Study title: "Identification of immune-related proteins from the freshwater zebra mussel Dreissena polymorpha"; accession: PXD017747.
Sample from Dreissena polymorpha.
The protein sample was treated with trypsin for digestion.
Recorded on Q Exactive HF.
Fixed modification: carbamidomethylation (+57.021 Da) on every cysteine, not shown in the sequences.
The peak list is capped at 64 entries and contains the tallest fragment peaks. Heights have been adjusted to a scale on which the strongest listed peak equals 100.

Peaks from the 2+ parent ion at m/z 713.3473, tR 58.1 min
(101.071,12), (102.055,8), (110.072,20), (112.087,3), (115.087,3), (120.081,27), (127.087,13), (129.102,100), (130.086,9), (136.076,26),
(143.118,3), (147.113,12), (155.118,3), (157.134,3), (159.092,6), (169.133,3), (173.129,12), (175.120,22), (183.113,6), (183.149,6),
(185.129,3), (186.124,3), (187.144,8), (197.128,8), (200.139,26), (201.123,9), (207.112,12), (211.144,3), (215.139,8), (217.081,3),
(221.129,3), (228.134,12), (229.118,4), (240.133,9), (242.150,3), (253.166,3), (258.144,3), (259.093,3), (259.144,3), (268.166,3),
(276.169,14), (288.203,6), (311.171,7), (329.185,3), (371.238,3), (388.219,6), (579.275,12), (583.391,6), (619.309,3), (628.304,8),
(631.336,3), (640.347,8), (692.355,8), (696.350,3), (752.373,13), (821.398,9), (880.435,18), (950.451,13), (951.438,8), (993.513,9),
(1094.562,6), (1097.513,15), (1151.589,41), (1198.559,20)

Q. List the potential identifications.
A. NLTFEEISSETR
Match probability: 0.99
Competing matches: none found

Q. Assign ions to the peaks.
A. y1 (175.120) | y2 (276.169) | y5 (579.275) | y6 (692.355) | y7 (821.398) | y8 (950.451) | y9 (1097.513) | y10 (1198.559) | b2 (228.134) | b3 (329.185) | y2-NH3 (259.144) | b3-H2O (311.171) | a2 (200.139) | immonium E (102.055) | immonium R-NH3 (112.087) | immonium F (120.081)

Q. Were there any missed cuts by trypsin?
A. No, none.

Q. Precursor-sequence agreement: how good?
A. From the calculated m/z, 713.3464, an error of +1.2 ppm follows.